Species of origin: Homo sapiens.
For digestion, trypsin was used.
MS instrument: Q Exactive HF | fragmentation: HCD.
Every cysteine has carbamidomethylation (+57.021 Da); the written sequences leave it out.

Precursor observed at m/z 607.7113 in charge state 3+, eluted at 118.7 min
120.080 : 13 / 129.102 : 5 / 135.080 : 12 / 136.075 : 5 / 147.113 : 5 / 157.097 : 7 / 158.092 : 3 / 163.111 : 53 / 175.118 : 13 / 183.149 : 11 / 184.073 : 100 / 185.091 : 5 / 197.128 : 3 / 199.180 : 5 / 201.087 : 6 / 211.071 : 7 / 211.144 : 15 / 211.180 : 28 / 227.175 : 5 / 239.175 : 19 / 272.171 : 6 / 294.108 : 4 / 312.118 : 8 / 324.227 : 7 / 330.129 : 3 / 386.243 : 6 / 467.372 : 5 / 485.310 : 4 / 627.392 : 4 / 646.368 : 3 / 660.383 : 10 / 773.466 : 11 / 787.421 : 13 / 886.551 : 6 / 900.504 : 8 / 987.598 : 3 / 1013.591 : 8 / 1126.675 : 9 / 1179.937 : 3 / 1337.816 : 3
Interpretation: [Delta:H(2)C(2)]-LVFVPLLLLCNIKPR 0.90
Modifications: an acetaldehyde adduct on the N-terminus
Precursor error: +0.6 ppm
Explained intensity: 32%
Bond coverage: 10 of 14
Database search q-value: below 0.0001
Protein match: Equilibrative nucleoside transporter 1 (SLC29A1, Q99808)
Species: Homo sapiens
Observed mass: 1820.112 Da
Annotation:
120.080 Imm-F
158.092 y1-NH3
175.118 y1
211.180 a2
239.175 b2
272.171 y2
324.227 PLL internal
386.243 b3
485.310 b4
627.392 y5
787.421 y6
900.504 y7
1013.591 y8
1126.675 y9